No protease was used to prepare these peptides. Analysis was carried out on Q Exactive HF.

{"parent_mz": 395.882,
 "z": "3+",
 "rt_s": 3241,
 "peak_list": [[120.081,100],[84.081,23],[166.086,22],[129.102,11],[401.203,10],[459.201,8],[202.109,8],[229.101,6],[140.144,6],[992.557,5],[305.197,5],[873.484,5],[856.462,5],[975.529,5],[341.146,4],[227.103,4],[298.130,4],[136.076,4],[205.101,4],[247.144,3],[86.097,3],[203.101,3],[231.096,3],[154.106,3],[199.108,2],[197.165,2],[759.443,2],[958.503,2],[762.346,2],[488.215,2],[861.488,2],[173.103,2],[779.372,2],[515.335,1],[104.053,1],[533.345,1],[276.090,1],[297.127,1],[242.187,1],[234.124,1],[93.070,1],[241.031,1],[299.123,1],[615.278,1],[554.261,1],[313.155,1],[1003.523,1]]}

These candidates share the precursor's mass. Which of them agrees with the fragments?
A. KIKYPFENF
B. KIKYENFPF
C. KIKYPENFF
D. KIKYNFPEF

The answer is KIKYPENFF, option C. Matched b and y fragment ions: 3 for A, 3 for B, 6 for C and 3 for D.

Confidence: high, 99%
What each peak is: {"Imm-F": 120.081, "Imm-K-NH3": 84.081, "y1": 166.086, "b7": 873.484, "b7-NH3": 856.462, "int(PEN)": 341.146, "int(PE)": 227.103, "Imm-Y": 136.076, "Imm-L/I": 86.097, "int(PE-CO)": 199.108, "b6": 759.443, "int(PENF)": 488.215, "b4-H2O": 515.335, "b4": 533.345, "b2": 242.187, "y2": 313.155, "b8-NH3": 1003.523}